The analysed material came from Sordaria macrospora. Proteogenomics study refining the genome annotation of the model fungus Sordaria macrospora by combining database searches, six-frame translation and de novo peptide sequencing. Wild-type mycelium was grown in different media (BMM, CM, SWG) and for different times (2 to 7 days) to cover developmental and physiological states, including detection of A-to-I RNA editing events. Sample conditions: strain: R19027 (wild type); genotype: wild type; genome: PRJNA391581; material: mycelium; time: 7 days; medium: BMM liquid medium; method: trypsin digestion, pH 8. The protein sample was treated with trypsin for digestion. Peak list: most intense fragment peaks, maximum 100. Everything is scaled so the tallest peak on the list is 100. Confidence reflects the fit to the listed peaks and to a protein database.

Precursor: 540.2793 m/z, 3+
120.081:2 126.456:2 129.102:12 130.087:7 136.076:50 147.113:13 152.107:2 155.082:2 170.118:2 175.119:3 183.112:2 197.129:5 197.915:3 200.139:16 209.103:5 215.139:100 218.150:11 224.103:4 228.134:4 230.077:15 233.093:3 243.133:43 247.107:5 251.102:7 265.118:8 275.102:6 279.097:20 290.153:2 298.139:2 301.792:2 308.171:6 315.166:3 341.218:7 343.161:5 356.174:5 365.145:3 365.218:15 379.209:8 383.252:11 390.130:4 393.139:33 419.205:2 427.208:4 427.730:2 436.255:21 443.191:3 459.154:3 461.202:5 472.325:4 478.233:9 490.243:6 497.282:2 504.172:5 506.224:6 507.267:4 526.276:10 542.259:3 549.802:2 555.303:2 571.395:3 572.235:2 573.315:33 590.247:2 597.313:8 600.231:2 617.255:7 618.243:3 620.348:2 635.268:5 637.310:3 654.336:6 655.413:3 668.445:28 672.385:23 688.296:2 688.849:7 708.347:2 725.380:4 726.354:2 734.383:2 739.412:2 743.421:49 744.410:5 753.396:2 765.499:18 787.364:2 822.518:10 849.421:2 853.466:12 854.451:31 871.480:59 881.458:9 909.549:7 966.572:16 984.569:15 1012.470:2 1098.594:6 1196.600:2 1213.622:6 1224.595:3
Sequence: LEYDNIQAVHAFAK (confident, 99%)
Mods: none | Chemical formula: C74H111N19O22 | Calculated monoisotopic mass: 1617.8151 Da | Matched intensity: 69% | Bonds covered: 12 of 13 | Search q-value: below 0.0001 | Source protein: FAD dependent oxidoreductase domain-containing protein (SMACR_00713, A0A8S8ZWU7) | Taxon: Sordaria macrospora | Neutral mass: 1617.816 Da
Labelled peaks:
mz,ion
120.08,F immonium
129.10,y1-H2O
130.09,y1-NH3
136.08,Y immonium
147.11,y1
183.11,y3++
200.14,y2-H2O
209.10,internal-HA
215.14,a2
218.15,y2
228.13,internal-NI
230.08,internal-DN
243.13,b2
251.10,internal-YD-CO
279.10,internal-YD
308.17,internal-AVH
343.16,internal-DNI
356.17,internal-HAF
365.22,y3
379.21,internal-AVHA
393.14,internal-YDN
427.21,internal-HAFA
427.73,y8-NH3++
436.26,y4
506.22,internal-YDNI
549.80,y10++
573.32,y5
617.26,b5-H2O
618.24,b5-NH3
635.27,b5
672.39,y6
688.85,y12++
743.42,y7
854.45,y8-NH3
871.48,y8
984.57,y9
1098.59,y10
1196.60,y11-NH3
1213.62,y11